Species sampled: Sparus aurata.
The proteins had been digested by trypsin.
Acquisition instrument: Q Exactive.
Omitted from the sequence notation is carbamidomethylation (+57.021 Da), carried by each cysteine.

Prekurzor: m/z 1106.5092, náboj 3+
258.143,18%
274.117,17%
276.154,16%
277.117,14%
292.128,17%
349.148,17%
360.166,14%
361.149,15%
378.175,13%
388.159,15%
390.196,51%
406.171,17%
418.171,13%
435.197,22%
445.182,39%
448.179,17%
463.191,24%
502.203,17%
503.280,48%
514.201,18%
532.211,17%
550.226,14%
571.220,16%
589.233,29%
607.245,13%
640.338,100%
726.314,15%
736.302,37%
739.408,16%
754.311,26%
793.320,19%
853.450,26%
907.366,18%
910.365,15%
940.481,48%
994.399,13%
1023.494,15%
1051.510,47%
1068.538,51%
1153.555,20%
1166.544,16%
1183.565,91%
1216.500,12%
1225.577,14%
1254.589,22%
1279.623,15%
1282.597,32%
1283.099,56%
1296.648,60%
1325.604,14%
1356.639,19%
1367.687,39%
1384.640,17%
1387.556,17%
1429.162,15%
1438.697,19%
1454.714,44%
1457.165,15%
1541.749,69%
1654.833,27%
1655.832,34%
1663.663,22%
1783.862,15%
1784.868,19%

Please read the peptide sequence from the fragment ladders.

The neutral mass is 3316.506 Da for the 3+ precursor at m/z 1106.5092.

Starting from water plus a proton (19.018), the y series reads from the C-terminus:
y2 276.154: +257.136 = a gap (could be A + W, or E + K, or R + T, in either order)
y3 390.196: +114.042 = N
y4 503.280: +113.084 = L/I
y5 640.338: +137.058 = H
y6 739.408: +99.070 = V
y7 853.450: +114.042 = N
y8 940.481: +87.031 = S
y9 1068.538: +128.057 = Q
y10 1183.565: +115.027 = D
y11 1296.648: +113.083 = L/I
y12 1367.687: +71.039 = A
y13 1454.714: +87.027 = S
y14 1541.749: +87.035 = S
y15 1654.833: +113.084 = L/I
y16 1783.862: +129.029 = E
Gap between the last y ion and the whole peptide (MH+): 1533.65 = an unassigned stretch

Starting from a proton (1.007), the b series reads from the N-terminus:
b 292.128: +291.121 = a gap (could be Q + Y, in either order)
b 349.148: +57.020 = G
b 406.171: +57.023 = G
b 463.191: +57.020 = G
b 550.226: +87.035 = S
b 607.245: +57.019 = G
b 754.311: +147.066 = F
b 1216.500: +462.189 = an unassigned stretch
b 1387.556: +171.056 = a gap (could be G + N, in either order)
b 1663.663: +276.107 = a gap (could be E + F, in either order)

The complement of y 1783.862 lies 147.10 from b 1387.556: F

These steps get as far as [gap 291.121]GGGSGF[gap 462.189][gap 171.056]FELSSALDQSNVHLN[gap 257.136], leaving the gaps open. L is written for L/I.

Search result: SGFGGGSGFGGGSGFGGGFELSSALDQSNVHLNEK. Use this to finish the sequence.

291.121 = SGF (calculated 291.122)
462.189 = GGGSGF (calculated 462.186)
171.056 = GGG (calculated 171.064)
257.136 = EK (calculated 257.138)
Total: 3316.502 Da calculated, 3316.506 Da from the precursor.

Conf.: very high, 99%
Fragment matches:
276.154 y(2)
390.196 y(3)
503.280 y(4)
640.338 y(5)
739.408 y(6)
853.450 y(7)
940.481 y(8)
1068.538 y(9)
1183.565 y(10)
1296.648 y(11)
1367.687 y(12)
1454.714 y(13)
1541.749 y(14)
1654.833 y(15)
1783.862 y(16)
1051.510 y(20)++
1153.555 y(22)++
1225.577 y(24)++
1282.597 y(26)++
1384.640 y(28)++
292.128 b(3)
349.148 b(4)
406.171 b(5)
463.191 b(6)
550.226 b(7)
607.245 b(8)
754.311 b(9)
1216.500 b(15)
1387.556 b(18)
1663.663 b(20)
258.143 y(2)-H2O
1166.544 y(10)-NH3
1279.623 y(11)-NH3
274.117 b(3)-H2O
388.159 b(5)-H2O
445.182 b(6)-H2O
532.211 b(7)-H2O
589.233 b(8)-H2O
736.302 b(9)-H2O
793.320 b(10)-H2O
907.366 b(12)-H2O
994.399 b(13)-H2O
378.175 a(5)
435.197 a(6)
726.314 a(9)
277.117 internal FE
1283.099 y(26)++ isotope
1655.832 y(15) isotope
1784.868 y(16) isotope